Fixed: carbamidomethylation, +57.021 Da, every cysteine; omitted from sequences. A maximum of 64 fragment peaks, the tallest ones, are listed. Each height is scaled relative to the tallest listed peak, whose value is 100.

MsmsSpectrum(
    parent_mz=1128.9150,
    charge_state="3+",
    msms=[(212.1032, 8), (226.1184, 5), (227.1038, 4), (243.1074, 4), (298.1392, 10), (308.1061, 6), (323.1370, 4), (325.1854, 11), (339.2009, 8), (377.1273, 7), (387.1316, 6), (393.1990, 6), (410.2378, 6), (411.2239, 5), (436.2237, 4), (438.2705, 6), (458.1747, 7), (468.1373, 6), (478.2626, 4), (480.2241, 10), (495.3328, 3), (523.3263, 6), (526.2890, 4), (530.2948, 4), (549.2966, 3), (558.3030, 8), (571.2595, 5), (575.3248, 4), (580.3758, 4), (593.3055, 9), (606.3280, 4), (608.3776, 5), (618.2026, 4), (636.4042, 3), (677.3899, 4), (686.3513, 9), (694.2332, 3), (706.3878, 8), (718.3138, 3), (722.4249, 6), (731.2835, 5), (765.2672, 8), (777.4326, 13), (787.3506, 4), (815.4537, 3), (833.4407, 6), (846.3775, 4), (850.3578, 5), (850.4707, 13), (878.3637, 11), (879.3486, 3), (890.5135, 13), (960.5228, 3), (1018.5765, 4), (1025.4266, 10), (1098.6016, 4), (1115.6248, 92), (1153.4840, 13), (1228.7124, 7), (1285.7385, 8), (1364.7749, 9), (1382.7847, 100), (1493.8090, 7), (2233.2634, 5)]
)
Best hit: FCCPEALFQPNLLGLNQPGLPQLALLSMSR
Confidence: very strong, 99%
Other contenders: n/a
Chemical formula: C151H242N40O42S3; Theoretical neutral mass: 3383.7192 Da; Intensity explained: 79%; Cleavages seen: 18 of 29; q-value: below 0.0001; Measured neutral mass: 3383.723 Da
Ions assigned: 1382.7847 y13, 1115.6248 y10, 890.5135 y8, 1153.4840 b9, 777.4326 y7, 325.1854 int PNL, 878.3637 b7, 298.1392 int PEA, 480.2241 y4, 1025.4266 b8, 593.3055 y5, 1364.7749 y13-H2O, 686.3513 int PEALFQ, 706.3878 y6, 765.2672 b6, 1285.7385 y12, 339.2009 int LPQ, 212.1032 int PN, 1228.7124 y11, 458.1747 int CPEA, 1493.8090 y14-NH3, 387.1316 int CPE, 410.2378 int PQLA, 523.3263 int PQLAL, 393.1990 y3, 438.2705 int PNLL, 308.1061 b2, 468.1373 b3, 411.2239 int PEAL, 226.1184 int QP, 608.3776 int PNLLGL, 850.3578 a7, 227.1038 int PE, 243.1074 int NQ, 1098.6016 y10-NH3, 1018.5765 y9, 694.2332 b5, 636.4042 int PQLALL

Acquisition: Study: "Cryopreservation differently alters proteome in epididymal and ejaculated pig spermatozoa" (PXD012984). The biological source of the sample is Sus scrofa domesticus. The sample: material: spermatozoa. Proteins were subjected to digestion with trypsin. Instrument = TripleTOF 5600.